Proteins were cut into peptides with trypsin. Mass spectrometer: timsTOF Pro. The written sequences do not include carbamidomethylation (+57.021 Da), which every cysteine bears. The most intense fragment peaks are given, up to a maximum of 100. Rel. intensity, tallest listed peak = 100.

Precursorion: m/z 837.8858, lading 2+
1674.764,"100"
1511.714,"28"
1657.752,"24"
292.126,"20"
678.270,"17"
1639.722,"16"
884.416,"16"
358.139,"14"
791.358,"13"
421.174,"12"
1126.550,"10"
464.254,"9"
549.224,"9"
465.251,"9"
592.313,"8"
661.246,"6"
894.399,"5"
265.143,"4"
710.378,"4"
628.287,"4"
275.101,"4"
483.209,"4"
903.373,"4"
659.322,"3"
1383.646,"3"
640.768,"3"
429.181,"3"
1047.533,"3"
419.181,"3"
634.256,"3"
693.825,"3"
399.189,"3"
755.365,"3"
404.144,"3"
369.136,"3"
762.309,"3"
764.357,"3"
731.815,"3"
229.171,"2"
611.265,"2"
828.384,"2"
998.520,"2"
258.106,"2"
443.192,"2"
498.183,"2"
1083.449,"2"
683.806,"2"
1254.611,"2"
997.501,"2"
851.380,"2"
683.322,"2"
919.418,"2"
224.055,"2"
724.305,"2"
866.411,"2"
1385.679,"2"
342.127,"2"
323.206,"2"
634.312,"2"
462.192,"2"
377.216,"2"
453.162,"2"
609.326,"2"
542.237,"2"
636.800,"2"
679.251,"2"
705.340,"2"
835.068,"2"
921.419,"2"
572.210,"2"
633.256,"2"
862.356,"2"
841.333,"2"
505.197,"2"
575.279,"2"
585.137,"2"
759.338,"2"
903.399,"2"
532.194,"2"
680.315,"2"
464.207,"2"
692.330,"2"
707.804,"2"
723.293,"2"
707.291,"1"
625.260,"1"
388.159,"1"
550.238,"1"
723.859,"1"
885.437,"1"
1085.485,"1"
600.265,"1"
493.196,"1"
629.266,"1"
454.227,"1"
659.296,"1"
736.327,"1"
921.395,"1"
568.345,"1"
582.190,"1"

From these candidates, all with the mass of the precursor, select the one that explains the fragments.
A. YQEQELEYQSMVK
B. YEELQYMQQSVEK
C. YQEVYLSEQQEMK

Choose A, YQEQELEYQSMVK. Totals of matched b and y ions: 17 for A, 1 for B and 6 for C.

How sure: 0.99
Fragment assignments: 1674.764 (prec+); 1511.714 (y12+); 292.126 (b2+); 678.270 (b5+); 884.416 (y7+); 791.358 (b6+); 421.174 (b3+); 1126.550 (y9+); 464.254 (y4+); 549.224 (b4+); 592.313 (y5+); 661.246 (b5-NH3+); 275.101 (b2-NH3+); 903.373 (b7-NH3+); 1383.646 (y11+); 755.365 (y6+); 404.144 (b3-NH3+); 1083.449 (b8+); 683.806 (y11-NH3++); 1254.611 (y10+); 997.501 (y8+); 683.322 (y11-H2O++); 866.411 (y7-H2O+); 377.216 (y3+); 575.279 (y5-NH3+); 532.194 (b4-NH3+); 692.330 (y11++)